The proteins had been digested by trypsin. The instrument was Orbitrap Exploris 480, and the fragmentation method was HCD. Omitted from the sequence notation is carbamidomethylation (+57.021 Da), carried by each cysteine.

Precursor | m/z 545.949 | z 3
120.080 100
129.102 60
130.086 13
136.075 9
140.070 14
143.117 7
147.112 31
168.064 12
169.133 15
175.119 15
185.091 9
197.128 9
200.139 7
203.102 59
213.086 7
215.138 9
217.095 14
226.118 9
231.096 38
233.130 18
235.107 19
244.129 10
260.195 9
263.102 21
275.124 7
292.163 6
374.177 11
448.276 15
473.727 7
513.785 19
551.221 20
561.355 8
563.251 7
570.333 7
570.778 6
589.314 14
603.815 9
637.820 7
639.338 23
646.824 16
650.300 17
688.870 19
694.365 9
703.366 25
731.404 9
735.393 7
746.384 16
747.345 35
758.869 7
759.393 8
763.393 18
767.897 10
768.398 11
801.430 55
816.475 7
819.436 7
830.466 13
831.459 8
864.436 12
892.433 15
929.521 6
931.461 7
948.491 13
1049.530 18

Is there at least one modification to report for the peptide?
No, there is none to report.

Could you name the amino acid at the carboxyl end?
Lysine (K).

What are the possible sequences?
1. TELDKTEEEISTLK	99%

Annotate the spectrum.
y1-H2O = 129.102, y1-NH3 = 130.086, y1 = 147.112, a2 = 203.102, b2-H2O = 213.086, b2 = 231.096, y2 = 260.195, y4 = 448.276, b8 2+ = 473.727, y5 = 561.355, y10 2+ = 589.314, y11-H2O 2+ = 637.820, y11 2+ = 646.824, y12-H2O 2+ = 694.365, y12 2+ = 703.366, y13-NH3 2+ = 759.393, y13 2+ = 767.897, y13 2+ isotope = 768.398, y7-H2O = 801.430, y7 = 819.436, y8-NH3 = 931.461, y8 = 948.491, y9 = 1049.530

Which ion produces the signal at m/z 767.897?
The peak at m/z 767.897 is the ion y13 2+, which here means the last 13 residues (ELDKTEEEISTLK), charge 2+.